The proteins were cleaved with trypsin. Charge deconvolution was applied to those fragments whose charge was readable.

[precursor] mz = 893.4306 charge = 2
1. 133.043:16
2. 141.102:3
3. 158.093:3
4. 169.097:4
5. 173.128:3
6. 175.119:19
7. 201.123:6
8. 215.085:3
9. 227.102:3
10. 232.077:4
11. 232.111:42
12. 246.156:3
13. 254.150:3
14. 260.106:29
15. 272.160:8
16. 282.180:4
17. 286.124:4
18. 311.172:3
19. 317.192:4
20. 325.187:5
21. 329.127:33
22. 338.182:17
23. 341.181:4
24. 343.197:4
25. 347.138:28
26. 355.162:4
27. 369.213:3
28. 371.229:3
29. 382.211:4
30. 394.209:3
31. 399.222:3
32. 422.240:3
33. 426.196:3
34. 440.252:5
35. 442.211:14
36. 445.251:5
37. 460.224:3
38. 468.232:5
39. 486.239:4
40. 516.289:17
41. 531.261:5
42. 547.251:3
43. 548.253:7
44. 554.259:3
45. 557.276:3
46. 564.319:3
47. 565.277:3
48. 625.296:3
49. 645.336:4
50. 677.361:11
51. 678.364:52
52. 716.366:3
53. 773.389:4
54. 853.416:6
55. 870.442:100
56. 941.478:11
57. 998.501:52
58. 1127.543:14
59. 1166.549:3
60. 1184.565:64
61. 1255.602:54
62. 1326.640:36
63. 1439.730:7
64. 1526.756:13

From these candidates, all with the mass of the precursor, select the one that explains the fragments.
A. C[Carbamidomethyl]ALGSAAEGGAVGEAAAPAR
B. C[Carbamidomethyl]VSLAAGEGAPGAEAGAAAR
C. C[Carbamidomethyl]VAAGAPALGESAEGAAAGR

Candidate B: C[Carbamidomethyl]VSLAAGEGAPGAEAGAAAR.

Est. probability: 0.99
Matched peaks:
- 133.043: a1
- 141.102: AP-CO internal
- 158.093: y1-NH3
- 169.097: AP internal
- 173.128: SL-CO internal
- 175.119: y1
- 201.123: SL internal
- 232.111: a2
- 246.156: y2
- 254.150: SLA-H2O internal
- 260.106: b2
- 272.160: SLA internal
- 317.192: y3
- 329.127: b3-H2O
- 343.197: SLAA internal
- 347.138: b3
- 355.162: EGAP internal
- 371.229: VSLA internal
- 426.196: PGAEA internal
- 442.211: b4-H2O
- 445.251: y5
- 460.224: b4
- 516.289: y6
- 531.261: b5
- 645.336: y7
- 716.366: y8
- 773.389: y9
- 853.416: y10-NH3
- 870.442: y10
- 941.478: y11
- 998.501: y12
- 1127.543: y13
- 1166.549: y14-H2O
- 1184.565: y14
- 1255.602: y15
- 1326.640: y16
- 1439.730: y17
- 1526.756: y18